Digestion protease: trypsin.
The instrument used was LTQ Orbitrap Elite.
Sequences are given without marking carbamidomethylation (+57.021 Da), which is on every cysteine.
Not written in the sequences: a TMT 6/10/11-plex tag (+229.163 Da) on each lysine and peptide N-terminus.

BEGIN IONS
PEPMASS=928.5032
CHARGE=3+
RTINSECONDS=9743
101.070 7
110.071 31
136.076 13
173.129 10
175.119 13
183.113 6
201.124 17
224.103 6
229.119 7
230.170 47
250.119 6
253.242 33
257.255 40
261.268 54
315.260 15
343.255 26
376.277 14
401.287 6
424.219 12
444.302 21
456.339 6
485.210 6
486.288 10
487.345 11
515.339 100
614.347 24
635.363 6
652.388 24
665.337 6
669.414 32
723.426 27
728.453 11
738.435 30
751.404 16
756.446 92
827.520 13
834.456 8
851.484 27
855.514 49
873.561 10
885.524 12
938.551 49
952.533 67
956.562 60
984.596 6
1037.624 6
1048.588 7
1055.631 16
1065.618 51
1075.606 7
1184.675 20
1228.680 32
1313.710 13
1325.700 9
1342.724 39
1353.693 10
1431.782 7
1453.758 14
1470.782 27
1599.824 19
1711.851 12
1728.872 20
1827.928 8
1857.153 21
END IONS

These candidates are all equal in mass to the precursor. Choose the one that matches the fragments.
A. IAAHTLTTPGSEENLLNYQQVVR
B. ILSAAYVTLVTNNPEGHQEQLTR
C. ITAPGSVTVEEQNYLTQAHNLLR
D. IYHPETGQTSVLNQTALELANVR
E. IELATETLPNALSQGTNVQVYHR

C, i.e. ITAPGSVTVEEQNYLTQAHNLLR.

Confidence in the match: secure
Ions assigned: immonium Q at 101.070 | immonium H at 110.071 | immonium Y at 136.076 | internal VT-CO at 173.129 | y1 at 175.119 | internal VT-H2O at 183.113 | internal VT at 201.124 | internal VE at 229.119 | cleaved tag at 230.170 | a1 at 315.260 | b1 at 343.255 | y3 at 401.287 | b2 at 444.302 | a3 at 487.345 | b3 at 515.339 | y5-NH3 at 635.363 | y5 at 652.388 | b5 at 669.414 | y6 at 723.426 | a6 at 728.453 | b6-H2O at 738.435 | b6 at 756.446 | a7 at 827.520 | y7-NH3 at 834.456 | y7 at 851.484 | b7 at 855.514 | b8-H2O at 938.551 | y8 at 952.533 | b8 at 956.562 | b9-H2O at 1037.624 | y9-NH3 at 1048.588 | b9 at 1055.631 | y9 at 1065.618 | b10 at 1184.675 | y10 at 1228.680 | b11 at 1313.710 | y11-NH3 at 1325.700 | y11 at 1342.724 | y12-NH3 at 1453.758 | y12 at 1470.782 | y13 at 1599.824 | y14-NH3 at 1711.851 | y14 at 1728.872 | y15 at 1827.928